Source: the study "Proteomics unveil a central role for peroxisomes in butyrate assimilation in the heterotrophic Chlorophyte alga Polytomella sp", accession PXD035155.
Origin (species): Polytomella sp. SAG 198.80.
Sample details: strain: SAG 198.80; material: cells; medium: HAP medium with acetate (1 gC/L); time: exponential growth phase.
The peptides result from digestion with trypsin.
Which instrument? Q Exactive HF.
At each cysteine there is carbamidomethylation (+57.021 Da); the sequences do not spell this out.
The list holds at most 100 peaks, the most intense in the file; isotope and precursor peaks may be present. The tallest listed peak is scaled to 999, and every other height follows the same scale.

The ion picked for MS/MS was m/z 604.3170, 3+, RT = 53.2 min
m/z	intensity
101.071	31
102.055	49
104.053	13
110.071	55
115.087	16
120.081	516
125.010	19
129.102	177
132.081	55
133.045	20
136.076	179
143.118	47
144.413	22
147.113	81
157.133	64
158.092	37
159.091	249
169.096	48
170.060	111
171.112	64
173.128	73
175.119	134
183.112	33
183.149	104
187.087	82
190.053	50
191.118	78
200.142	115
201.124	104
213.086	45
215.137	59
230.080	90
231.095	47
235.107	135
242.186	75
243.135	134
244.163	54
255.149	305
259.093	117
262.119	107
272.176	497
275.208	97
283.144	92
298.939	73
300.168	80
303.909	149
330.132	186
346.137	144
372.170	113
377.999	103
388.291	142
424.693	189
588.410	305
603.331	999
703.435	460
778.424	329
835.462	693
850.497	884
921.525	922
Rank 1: WIEEAFNAFDTVLKK (confidence 99%)
Modifications: none
Precursor mass error: -0.5 ppm
Matched intensity: 53%
Cleavages seen: 8 of 14
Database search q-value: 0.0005
From protein: TOG domain-containing protein (PPAR00522_LOCUS16125, A0A7S0VCH6)
Location: 813-827
Interpreted peaks: 147.11 [y1], 275.21 [y2], 388.29 [y3], 588.41 [y5], 703.44 [y6], 850.50 [y7], 921.53 [y8], 300.17 [b2], 129.10 [y1-H2O], 272.18 [a2], 173.13 [int. TV-CO], 183.11 [int. TV-H2O], 201.12 [int. TV], 215.14 [int. IE-CO], 231.10 [int. EE-CO], 242.19 [int. LK], 243.14 [int. IE], 259.09 [int. EE], 262.12 [int. FN], 330.13 [int. EEA], 102.06 [imm. E], 120.08 [imm. F], 159.09 [imm. W]